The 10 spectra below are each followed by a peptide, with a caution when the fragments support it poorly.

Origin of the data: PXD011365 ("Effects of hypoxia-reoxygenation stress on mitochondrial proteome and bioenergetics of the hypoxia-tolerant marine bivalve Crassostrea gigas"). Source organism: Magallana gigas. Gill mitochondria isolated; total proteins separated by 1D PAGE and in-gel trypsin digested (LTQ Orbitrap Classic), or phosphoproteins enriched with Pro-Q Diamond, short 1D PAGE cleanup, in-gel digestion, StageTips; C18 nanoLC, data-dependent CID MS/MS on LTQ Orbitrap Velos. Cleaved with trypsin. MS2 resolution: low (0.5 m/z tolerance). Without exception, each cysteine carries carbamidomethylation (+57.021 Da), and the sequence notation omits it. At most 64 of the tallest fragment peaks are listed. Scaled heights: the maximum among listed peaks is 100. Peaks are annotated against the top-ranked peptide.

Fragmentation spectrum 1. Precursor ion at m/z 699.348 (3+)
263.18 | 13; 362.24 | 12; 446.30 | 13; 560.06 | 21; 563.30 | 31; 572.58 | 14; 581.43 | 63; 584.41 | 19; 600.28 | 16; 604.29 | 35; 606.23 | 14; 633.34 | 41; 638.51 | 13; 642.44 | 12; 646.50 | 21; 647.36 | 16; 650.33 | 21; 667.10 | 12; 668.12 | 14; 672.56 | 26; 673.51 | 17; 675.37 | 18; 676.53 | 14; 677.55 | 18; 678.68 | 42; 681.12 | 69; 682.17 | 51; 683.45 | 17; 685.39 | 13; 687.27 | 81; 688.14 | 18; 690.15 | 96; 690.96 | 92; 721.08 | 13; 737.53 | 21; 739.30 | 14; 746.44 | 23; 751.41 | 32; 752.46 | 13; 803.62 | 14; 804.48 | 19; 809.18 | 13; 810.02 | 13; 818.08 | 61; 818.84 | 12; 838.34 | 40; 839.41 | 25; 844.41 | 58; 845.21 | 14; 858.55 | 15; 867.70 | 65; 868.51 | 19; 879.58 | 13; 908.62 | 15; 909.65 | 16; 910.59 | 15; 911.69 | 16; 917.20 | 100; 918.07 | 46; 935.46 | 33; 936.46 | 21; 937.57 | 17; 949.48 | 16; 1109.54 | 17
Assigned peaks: {"604.29": "y5", "804.48": "y7", "739.30": "y13^2", "818.08": "y15^2", "867.70": "y16^2", "917.20": "y17^2", "263.18": "b2", "362.24": "b3", "646.50": "b12^2", "690.15": "b13^2", "746.44": "b14^2", "803.62": "b15^2", "737.53": "b14-H2O^2"}
Putative IDs:
  VYVVGTAHFSTESLNDVTR as its M+1 isotope (30%)

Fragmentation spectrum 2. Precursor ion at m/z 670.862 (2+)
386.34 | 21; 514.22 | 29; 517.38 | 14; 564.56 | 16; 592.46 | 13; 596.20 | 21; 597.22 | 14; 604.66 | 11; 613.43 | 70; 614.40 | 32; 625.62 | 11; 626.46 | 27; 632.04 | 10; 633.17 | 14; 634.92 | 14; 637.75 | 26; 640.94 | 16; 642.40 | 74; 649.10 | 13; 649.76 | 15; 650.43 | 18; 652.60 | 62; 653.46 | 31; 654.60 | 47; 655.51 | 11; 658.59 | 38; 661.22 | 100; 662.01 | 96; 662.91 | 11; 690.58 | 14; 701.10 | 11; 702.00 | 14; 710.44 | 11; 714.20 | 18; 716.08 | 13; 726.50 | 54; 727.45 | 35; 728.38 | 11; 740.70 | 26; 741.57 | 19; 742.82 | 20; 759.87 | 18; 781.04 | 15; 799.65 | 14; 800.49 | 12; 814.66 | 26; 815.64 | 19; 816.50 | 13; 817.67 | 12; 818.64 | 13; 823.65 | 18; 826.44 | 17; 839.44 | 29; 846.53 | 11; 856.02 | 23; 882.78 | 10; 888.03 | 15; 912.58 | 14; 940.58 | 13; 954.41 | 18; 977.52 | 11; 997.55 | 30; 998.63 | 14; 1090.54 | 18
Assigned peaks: {"386.34": "y4", "514.22": "y5", "613.43": "y6", "726.50": "y7", "839.44": "y8", "940.58": "y9", "997.55": "y10", "826.44": "b8", "710.44": "b7-NH3", "661.22": "precursor-H2O^2", "998.63": "y10 13C"}
Putative IDs:
  NPMGTILVQGGPR as its M+1 isotope (99%)
Theoretical neutral mass: 1338.7078 Da | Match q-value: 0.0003

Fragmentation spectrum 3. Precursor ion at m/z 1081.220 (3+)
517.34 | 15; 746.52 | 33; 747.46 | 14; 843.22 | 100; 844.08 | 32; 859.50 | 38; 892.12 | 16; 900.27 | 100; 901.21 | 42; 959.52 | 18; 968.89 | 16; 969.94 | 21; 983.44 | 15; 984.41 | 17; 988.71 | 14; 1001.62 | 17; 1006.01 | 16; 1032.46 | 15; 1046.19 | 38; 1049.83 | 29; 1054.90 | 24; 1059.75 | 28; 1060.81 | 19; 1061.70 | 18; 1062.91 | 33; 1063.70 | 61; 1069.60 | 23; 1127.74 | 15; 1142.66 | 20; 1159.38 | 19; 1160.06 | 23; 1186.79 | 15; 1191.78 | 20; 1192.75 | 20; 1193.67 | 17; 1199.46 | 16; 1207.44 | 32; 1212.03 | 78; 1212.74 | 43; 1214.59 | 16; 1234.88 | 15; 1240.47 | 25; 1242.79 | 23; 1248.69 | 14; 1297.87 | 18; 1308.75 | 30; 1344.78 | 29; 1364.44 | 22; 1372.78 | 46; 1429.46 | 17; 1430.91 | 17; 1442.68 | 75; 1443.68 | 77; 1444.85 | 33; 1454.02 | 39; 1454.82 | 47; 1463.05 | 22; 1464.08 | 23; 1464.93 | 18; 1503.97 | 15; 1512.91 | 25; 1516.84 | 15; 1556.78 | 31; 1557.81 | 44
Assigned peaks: {"517.34": "y5", "746.52": "y8", "859.50": "y9", "1516.84": "y15", "843.22": "y17^2", "900.27": "y18^2", "1063.70": "y21^2", "1127.74": "y22^2", "1207.44": "y23^2", "1308.75": "y25^2", "1372.78": "y26^2", "1429.46": "y27^2", "1344.78": "b12", "1443.68": "b13", "1557.81": "b14", "1142.66": "b21^2", "1248.69": "b23^2", "1512.91": "b29^2", "1503.97": "b29-H2O^2", "1069.60": "b20-H2O^2 or y11-NH3", "1214.59": "y12 or b11-NH3", "747.46": "y8 13C", "1444.85": "b13 13C"}
Putative IDs:
  ANQAIQMACQN(deam)LVNPASSQQQVLSAATVVAK (55%)
  ANQAIQMACQ(deam)NLVNPASSQQQVLSAATVVAK (25%)
  ANQAIQMACQNLVN(deam)PASSQQQVLSAATVVAK (5%)
Localization is not certain.

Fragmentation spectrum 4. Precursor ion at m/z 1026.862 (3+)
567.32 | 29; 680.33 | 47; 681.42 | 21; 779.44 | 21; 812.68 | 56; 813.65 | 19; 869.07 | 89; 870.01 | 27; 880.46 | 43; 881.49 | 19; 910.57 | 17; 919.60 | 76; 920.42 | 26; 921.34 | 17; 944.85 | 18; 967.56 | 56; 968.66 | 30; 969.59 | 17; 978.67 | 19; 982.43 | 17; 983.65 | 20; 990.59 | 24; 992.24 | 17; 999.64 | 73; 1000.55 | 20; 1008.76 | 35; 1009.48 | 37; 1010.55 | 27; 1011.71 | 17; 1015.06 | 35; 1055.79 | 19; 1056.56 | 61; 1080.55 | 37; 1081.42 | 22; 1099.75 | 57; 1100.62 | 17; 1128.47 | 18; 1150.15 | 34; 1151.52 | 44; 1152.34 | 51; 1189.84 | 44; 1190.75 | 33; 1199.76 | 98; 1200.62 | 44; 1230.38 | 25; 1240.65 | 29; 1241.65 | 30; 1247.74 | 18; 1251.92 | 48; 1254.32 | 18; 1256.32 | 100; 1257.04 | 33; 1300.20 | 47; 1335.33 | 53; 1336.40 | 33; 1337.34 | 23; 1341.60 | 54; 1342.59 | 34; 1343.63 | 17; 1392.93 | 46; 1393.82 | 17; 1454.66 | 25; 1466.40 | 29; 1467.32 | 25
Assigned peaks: {"567.32": "y5", "680.33": "y6", "779.44": "y7", "880.46": "y8", "967.56": "y9", "1080.55": "y10", "1240.65": "y11", "1341.60": "y12", "1454.66": "y13", "869.07": "b15^2", "919.60": "b16^2", "999.64": "b17^2", "1099.75": "b19^2", "1150.15": "b20^2", "1199.76": "b21^2", "1256.32": "b22^2", "1335.33": "b24^2", "1392.93": "b25^2", "910.57": "b16-H2O^2", "990.59": "b17-H2O^2", "812.68": "b14^2 or y15^2", "1466.40": "b26^2 or y26-H2O^2", "681.42": "y6 13C", "881.49": "y8 13C", "968.66": "y9 13C", "1081.42": "y10 13C", "1342.59": "y12 13C"}
Putative IDs:
  KKQDFTYNEAVEVAITCLSTVLSADFK as its M+1 isotope (90%)
Theoretical neutral mass: 3076.5427 Da | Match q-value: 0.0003

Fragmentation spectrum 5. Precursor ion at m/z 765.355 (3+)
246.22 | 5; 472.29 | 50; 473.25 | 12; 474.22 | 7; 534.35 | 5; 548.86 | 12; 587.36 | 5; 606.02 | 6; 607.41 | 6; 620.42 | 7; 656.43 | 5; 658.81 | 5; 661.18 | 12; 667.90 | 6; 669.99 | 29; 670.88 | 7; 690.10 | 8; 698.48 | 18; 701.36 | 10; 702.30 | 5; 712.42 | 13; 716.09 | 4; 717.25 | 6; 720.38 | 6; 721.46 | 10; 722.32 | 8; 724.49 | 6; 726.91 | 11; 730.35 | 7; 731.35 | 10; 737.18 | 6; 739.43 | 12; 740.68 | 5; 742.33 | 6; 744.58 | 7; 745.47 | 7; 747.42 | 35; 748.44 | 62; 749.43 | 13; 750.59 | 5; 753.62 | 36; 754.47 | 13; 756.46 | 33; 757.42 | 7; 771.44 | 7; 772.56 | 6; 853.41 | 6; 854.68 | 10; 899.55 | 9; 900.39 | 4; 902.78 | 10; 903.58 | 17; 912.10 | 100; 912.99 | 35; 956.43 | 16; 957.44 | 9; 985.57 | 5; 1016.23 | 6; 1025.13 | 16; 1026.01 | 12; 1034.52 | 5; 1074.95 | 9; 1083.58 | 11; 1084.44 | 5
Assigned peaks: {"246.22": "y2", "472.29": "y4", "771.44": "y7", "899.55": "y9", "956.43": "y10", "721.46": "y16^2", "1083.58": "y22^2", "724.49": "b6", "853.41": "b7", "548.86": "b10^2", "606.02": "b12^2", "669.99": "b13^2", "698.48": "b14^2", "726.91": "b15^2", "912.10": "b19^2", "712.42": "y16-H2O^2", "753.62": "b16-H2O^2", "854.68": "y18^2 or b18^2", "1025.13": "b21^2 or y21-H2O^2", "473.25": "y4 13C", "900.39": "y9 13C", "957.44": "y10 13C"}
Putative IDs:
  KVETEHEGGEGGQGGAPSN(deam)PEVK (98%)
Theoretical neutral mass: 2293.0458 Da | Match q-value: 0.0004 | Source protein: alpha-1,2-Mannosidase (CGI_10013108, K1PPI2)

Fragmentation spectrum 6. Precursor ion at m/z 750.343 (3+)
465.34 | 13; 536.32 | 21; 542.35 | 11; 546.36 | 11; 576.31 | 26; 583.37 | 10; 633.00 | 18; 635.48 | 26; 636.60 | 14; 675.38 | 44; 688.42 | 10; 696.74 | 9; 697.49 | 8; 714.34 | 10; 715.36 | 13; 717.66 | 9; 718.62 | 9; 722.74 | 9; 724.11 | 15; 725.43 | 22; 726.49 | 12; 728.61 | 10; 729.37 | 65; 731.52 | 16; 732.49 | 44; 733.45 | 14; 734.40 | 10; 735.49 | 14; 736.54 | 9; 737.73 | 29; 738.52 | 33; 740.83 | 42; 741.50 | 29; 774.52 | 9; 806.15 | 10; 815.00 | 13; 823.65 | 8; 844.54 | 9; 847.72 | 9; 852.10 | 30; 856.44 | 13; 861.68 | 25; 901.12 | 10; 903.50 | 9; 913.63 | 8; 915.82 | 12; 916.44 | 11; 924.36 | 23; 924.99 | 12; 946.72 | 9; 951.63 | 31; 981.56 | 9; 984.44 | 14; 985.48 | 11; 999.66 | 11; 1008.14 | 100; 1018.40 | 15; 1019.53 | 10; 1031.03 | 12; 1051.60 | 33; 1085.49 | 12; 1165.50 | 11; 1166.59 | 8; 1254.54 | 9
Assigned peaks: {"546.36": "y5", "774.52": "y7", "903.50": "y8", "1018.40": "y9", "1165.50": "y10", "583.37": "y10^2", "633.00": "y11^2", "725.43": "b6", "856.44": "b7", "984.44": "b8", "542.35": "b9^2", "737.73": "b12^2", "852.10": "b14^2", "915.82": "b15^2", "951.63": "b16^2", "1008.14": "b17^2", "1051.60": "b18^2", "726.49": "b6 13C", "985.48": "b8 13C", "1019.53": "y9 13C", "1166.59": "y10 13C"}
Putative IDs:
  HTEEEVMQVM(ox)DEDLQALSK as its M+1 isotope (99%)
Theoretical neutral mass: 2247.0035 Da | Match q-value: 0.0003 | Source protein: Failed axon connections-like protein (CGI_10004518, K1Q2C5)

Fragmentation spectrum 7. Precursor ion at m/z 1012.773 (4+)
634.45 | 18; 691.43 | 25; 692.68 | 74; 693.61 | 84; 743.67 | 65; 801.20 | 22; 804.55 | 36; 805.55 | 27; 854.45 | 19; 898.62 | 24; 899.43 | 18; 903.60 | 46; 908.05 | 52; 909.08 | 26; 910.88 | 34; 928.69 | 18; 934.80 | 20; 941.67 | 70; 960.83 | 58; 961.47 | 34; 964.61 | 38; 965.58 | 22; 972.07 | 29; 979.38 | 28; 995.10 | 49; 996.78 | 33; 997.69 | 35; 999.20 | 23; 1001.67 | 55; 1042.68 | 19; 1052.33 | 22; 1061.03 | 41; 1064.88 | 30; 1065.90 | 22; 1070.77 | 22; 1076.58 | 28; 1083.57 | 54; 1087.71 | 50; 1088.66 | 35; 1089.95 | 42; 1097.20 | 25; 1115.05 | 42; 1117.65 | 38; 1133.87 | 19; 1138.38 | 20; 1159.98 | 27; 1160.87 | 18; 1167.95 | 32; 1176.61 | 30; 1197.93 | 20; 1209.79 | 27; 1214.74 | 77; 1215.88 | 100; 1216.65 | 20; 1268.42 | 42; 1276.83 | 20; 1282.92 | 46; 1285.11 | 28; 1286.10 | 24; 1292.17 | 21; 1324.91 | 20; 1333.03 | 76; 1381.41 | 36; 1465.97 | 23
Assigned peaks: {"634.45": "y5", "691.43": "y6", "804.55": "y7", "903.60": "y8", "1087.71": "y10", "801.20": "y15^2", "1064.88": "y20^2", "961.47": "b9", "996.78": "b19^2", "1061.03": "b20^2", "1117.65": "b21^2", "1167.95": "b22^2", "1333.03": "b25^2", "1381.41": "b26^2", "1052.33": "b20-H2O^2", "1215.88": "b23-H2O^2", "743.67": "y14^2 or b7", "1088.66": "y10 13C"}
Putative IDs:
  ILSSQDVMSGFDAILDN(deam)LAELTIDTPEAPSVIGQFIAR (45%)
  ILSSQDVMSGFDAILDNLAELTIDTPEAPSVIGQFIAR as its M+1 isotope (30%)
  ILSSQ(deam)DVMSGFDAILDNLAELTIDTPEAPSVIGQFIAR (15%)
Either deamidation, or the instrument picked a heavier isotope.

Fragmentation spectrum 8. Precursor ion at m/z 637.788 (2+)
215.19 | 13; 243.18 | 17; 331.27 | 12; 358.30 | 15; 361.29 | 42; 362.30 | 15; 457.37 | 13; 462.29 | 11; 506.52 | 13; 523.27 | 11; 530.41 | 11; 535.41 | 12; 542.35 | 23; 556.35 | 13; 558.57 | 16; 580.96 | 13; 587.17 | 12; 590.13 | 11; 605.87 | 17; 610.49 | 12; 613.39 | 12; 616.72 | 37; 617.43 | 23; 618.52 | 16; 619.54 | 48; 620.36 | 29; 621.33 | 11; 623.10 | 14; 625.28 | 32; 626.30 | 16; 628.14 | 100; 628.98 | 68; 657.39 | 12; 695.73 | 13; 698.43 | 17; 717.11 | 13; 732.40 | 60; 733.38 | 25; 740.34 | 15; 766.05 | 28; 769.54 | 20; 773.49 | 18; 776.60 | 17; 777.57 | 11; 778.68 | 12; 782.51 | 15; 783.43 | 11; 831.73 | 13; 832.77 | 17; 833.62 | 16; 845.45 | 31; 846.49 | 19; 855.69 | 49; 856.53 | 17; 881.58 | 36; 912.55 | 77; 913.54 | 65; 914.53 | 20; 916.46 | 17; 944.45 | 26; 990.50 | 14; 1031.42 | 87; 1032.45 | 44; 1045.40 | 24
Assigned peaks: {"457.37": "y3", "617.43": "y4", "732.40": "y5", "845.45": "y6", "916.46": "y7", "1031.42": "y8", "580.96": "y9^2", "243.18": "b2", "358.30": "b3", "542.35": "b5", "657.39": "b6", "215.19": "a2", "628.14": "precursor-H2O^2", "733.38": "y5 13C", "846.49": "y6 13C", "1032.45": "y8 13C"}
Putative IDs:
  LEDALDCFYK as its M+1 isotope (90%)
Theoretical neutral mass: 1272.5696 Da | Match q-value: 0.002

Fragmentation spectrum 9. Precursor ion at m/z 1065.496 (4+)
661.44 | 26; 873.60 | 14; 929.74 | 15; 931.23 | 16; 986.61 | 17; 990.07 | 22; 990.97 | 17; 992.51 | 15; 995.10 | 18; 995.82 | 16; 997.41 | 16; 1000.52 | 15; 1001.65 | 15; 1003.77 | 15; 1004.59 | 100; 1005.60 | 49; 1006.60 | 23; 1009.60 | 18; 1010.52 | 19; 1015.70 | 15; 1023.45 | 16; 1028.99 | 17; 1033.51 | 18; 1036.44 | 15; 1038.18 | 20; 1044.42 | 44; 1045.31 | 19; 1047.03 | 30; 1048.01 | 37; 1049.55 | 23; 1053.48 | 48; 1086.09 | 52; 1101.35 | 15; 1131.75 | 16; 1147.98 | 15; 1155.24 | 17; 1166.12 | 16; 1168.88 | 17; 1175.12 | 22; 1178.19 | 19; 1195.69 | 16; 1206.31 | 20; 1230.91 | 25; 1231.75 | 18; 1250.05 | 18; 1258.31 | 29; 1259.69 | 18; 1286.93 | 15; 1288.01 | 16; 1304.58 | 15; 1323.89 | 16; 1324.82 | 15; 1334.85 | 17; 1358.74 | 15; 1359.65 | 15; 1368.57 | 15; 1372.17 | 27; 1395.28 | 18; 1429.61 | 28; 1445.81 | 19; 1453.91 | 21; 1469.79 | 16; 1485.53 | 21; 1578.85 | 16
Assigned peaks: {"1004.59": "y10", "931.23": "y19^2", "1038.18": "y29^3", "1005.60": "y10 13C"}
Putative IDs:
  TYFYEDEAKCDENLQTFKDCIDAVAGAVPDGSGFIAIK as its M+1 isotope (15%)
  TYFYEDEAKCDEN(deam)LQTFKDCIDAVAGAVPDGSGFIAIK (10%)
  TYFYEDEAKCDENLQ(deam)TFKDCIDAVAGAVPDGSGFIAIK (5%)

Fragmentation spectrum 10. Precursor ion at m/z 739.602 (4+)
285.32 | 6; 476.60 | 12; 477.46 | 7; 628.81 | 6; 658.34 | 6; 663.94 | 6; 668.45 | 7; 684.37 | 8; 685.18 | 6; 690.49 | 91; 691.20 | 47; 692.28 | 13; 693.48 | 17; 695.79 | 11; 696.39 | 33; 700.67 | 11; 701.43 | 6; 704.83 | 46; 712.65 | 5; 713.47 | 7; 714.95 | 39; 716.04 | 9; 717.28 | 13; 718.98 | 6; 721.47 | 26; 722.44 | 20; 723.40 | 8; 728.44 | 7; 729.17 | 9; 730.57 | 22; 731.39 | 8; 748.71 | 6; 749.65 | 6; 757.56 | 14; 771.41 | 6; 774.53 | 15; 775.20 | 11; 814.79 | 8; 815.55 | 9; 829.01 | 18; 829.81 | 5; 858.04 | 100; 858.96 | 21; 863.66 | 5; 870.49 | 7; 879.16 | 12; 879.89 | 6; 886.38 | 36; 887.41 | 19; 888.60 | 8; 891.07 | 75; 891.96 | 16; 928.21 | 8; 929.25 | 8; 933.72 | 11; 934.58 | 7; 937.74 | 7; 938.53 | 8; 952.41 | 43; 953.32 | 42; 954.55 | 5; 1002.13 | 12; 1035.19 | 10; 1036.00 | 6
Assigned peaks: {"952.41": "y8", "693.48": "y12^2", "757.56": "y13^2", "814.79": "y14^2", "879.16": "y15^2", "1035.19": "y18^2", "690.49": "y18^3", "774.53": "y20^3", "829.01": "y21^3", "858.04": "y22^3", "891.07": "y23^3", "285.32": "b3", "771.41": "b7", "886.38": "b8", "663.94": "b12^2", "721.47": "b13^2", "1002.13": "b18^2"}
Putative IDs:
  VGQVSYHDPSKQDQGFTKPYSEETAR as its M+1 isotope (90%)
Theoretical neutral mass: 2953.3842 Da